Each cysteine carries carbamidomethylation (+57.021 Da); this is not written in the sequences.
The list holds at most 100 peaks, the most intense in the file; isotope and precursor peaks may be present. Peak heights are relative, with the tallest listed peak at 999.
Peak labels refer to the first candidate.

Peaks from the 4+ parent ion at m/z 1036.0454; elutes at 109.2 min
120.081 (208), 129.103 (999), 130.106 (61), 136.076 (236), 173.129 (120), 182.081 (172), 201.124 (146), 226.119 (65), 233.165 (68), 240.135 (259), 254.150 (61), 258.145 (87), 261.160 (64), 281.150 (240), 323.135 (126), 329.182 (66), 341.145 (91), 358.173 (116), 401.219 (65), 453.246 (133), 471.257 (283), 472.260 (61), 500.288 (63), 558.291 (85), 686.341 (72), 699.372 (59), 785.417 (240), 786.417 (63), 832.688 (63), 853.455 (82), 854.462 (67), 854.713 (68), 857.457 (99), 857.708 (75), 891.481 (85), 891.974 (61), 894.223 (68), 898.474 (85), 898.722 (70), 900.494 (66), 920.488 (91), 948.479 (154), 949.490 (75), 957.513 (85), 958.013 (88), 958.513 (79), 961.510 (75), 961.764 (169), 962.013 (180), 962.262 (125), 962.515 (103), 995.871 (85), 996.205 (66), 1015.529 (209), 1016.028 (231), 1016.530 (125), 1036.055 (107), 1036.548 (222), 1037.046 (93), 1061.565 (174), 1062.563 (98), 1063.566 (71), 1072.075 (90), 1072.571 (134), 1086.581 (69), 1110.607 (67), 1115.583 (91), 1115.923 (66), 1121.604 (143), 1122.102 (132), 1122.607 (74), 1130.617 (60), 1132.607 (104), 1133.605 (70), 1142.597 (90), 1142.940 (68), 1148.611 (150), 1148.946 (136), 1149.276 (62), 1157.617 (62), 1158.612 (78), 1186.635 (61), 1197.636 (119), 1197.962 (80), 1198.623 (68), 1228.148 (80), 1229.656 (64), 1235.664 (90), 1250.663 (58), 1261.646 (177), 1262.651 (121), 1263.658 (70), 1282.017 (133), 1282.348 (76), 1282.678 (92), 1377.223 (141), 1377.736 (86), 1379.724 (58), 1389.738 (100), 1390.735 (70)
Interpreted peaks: {"471.257": "b4", "240.135": "internal-VGT-H2O", "281.150": "y2", "785.417": "b7", "136.076": "imm(Y)", "1016.028": "b18 2+ M+1", "1015.529": "b18 2+", "120.081": "imm(F)", "1261.646": "b11", "1061.565": "b9", "182.081": "y1", "948.479": "b8", "1121.604": "b20 2+", "1072.571": "b19 2+ M+1", "453.246": "b4-H2O", "1122.102": "b20 2+ M+1", "1016.530": "b18 2+ M+2", "1262.651": "b11 M+1", "358.173": "b3", "1036.055": "p 4+", "1132.607": "b10", "1389.738": "b12", "1062.563": "b9 M+1", "1115.583": "b10-NH3", "920.488": "a8", "341.145": "b3-NH3", "1072.075": "b19 2+", "258.145": "internal-VGT", "558.291": "b5", "1228.148": "y23 2+", "949.490": "b8 M+1", "1122.607": "b20 2+ M+2", "686.341": "b6", "1063.566": "b9 M+2", "1390.735": "b12 M+1", "1133.605": "b10 M+1", "1263.658": "b11 M+2", "900.494": "b16 2+", "329.182": "internal-LSQ", "786.417": "b7 M+1", "472.260": "b4 M+1", "699.372": "y6"}
Ranked matches: {"DNKLSQVYIAEKPLSIDDIVKEGSNKVGTNSVFLGTVY": "99%"}
Calculated monoisotopic mass: 4140.1631 Da
Share of listed intensity explained: 47%
Backbone bonds with an ion: 18 of 37
Neutral mass: 4140.152 Da

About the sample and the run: The proteins had been digested by Asp-N. Mass spectrometer Orbitrap Exploris 480, fragmentation HCD.